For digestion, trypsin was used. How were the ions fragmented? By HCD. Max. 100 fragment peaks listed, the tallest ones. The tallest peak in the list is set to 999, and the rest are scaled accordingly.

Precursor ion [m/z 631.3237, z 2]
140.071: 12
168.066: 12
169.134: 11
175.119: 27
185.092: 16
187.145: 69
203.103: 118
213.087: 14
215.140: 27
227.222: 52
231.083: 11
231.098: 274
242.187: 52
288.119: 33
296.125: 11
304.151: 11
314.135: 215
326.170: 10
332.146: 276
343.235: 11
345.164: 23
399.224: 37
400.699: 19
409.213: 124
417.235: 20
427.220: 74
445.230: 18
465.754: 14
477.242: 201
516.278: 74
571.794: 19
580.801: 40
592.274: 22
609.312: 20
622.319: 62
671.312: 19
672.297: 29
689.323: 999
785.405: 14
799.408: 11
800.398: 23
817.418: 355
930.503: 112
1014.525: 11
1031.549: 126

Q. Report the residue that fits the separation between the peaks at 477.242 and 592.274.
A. The gap equals 115.032 and corresponds to aspartate (D), which has a residue mass of 115.027.

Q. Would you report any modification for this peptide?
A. Negative.

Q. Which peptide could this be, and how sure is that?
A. TETIKPDSQSR (prob. 99%)

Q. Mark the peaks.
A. y1+ at 175.119 | int TI-CO at 187.145 | a2+ at 203.103 | b2-H2O+ at 213.087 | int TI at 215.140 | b2+ at 231.098 | int IK at 242.187 | a3+ at 304.151 | b3-H2O+ at 314.135 | b3+ at 332.146 | int TIK at 343.235 | y6++ at 345.164 | y7-NH3++ at 400.699 | y7++ at 409.213 | a4+ at 417.235 | b4-H2O+ at 427.220 | b4+ at 445.230 | y8++ at 465.754 | y4+ at 477.242 | y9++ at 516.278 | y10-H2O++ at 571.794 | y10++ at 580.801 | y5+ at 592.274 | prec-H2O++ at 622.319 | y6-H2O+ at 671.312 | y6-NH3+ at 672.297 | y6+ at 689.323 | b7+ at 785.405 | y7-H2O+ at 799.408 | y7-NH3+ at 800.398 | y7+ at 817.418 | y8+ at 930.503 | y9-NH3+ at 1014.525 | y9+ at 1031.549

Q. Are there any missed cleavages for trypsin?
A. No, none.